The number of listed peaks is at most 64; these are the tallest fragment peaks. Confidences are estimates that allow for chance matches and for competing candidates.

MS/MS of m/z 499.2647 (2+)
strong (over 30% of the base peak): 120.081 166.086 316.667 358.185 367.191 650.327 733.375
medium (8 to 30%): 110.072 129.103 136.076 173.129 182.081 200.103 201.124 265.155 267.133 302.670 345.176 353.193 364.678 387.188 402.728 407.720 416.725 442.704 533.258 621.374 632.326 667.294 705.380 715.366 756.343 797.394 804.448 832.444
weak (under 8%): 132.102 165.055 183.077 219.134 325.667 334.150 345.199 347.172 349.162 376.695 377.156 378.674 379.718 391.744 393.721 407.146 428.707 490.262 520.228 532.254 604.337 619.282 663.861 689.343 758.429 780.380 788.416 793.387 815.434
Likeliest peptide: [-17.0265]-QQHRVTVF
Confidence in the match: confident, 99%
Competing matches: none
PTMs: cyclisation to pyroglutamate on the N-terminus
Elemental formula: C45H68N14O12
Mass error: +0.7 ppm
Share of listed intensity explained: 59%
Backbone bonds with an ion: 6 of 7
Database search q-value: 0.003
Source protein: Long-chain fatty acid transport protein 3 (SLC27A3, Q5K4L6)
Taxon: Homo sapiens
Measured neutral mass: 996.515 Da
Marked peaks: 166.086 y1, 265.155 y2, 621.374 y5, 758.429 y6, 379.718 y6²⁺, 377.156 b3, 533.258 b4, 267.133 b4²⁺, 632.326 b5, 316.667 b5²⁺, 733.375 b6, 367.191 b6²⁺, 832.444 b7, 416.725 b7²⁺, 715.366 b6-H2O, 358.185 b6-H2O²⁺, 407.720 b7-H2O²⁺, 349.162 a3, 705.380 a6, 804.448 a7, 490.262 parent-H2O²⁺, 173.129 internal-VT-CO, 201.124 internal-VT, 110.072 imm H, 120.081 imm F

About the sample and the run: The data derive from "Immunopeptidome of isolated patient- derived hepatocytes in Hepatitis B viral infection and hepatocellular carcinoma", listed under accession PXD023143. Source species: Homo sapiens. Sample conditions: extract: HLA-I bound peptides (immunoprecipitation). There was no protease digestion in this experiment. The mass spectrometer used was Orbitrap Fusion Lumos, with HCD as the fragmentation method.